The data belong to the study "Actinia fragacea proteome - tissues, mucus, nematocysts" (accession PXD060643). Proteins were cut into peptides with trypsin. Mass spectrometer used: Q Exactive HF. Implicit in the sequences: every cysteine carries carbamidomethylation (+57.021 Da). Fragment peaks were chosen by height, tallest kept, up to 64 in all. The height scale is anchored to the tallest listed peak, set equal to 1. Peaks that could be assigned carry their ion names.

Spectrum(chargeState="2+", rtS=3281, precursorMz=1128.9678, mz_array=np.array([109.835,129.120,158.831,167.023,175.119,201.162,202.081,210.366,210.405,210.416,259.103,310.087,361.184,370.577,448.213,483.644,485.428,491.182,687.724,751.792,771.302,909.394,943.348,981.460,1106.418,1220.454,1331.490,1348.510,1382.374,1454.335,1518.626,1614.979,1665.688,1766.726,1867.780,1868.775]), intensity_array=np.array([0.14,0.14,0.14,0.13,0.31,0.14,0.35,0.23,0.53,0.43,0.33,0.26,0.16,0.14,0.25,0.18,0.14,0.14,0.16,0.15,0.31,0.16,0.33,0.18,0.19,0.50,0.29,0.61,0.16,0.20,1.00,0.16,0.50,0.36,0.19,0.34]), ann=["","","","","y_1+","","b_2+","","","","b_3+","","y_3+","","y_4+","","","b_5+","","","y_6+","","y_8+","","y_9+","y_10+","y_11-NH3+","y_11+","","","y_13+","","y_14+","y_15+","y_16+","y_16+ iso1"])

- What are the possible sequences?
  - NSGMTTFGIQNYGDCYSGER (almost certain)

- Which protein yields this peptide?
  Uncharacterized protein LOC116293538 isoform X1 (LOC116293538, A0A6P8HKE0, Actinia tenebrosa), residues 2721 to 2740.

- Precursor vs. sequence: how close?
  m/z calculated: 1128.9679. Resulting error: -0.1 ppm.

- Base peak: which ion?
  m/z 1518.626 is due to y_13+, that is, the last 13 residues (GIQNYGDCYSGER), charge 1+.

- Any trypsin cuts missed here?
  None were missed.